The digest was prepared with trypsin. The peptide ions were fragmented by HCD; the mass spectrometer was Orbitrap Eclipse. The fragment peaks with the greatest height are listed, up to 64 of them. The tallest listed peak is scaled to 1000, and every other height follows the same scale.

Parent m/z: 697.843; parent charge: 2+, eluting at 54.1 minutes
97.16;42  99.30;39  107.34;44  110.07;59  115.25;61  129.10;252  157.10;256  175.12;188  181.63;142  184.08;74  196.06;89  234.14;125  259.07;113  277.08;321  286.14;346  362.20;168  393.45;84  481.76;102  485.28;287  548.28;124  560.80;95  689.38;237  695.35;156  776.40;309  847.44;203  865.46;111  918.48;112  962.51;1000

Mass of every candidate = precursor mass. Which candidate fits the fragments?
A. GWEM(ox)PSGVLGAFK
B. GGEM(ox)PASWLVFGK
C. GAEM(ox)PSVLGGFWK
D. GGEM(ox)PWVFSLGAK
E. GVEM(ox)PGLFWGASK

E (GVEM(ox)PGLFWGASK).

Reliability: 0.99
Fragment assignments: 129.10 a2 | 157.10 b2 | 234.14 y2 | 259.07 int(EM(ox)-H2O) | 277.08 int(EM(ox)) | 286.14 b3 | 362.20 y4 | 481.76 y9(2+) | 548.28 y5 | 695.35 y6 | 847.44 y8-H2O | 865.46 y8 | 962.51 y9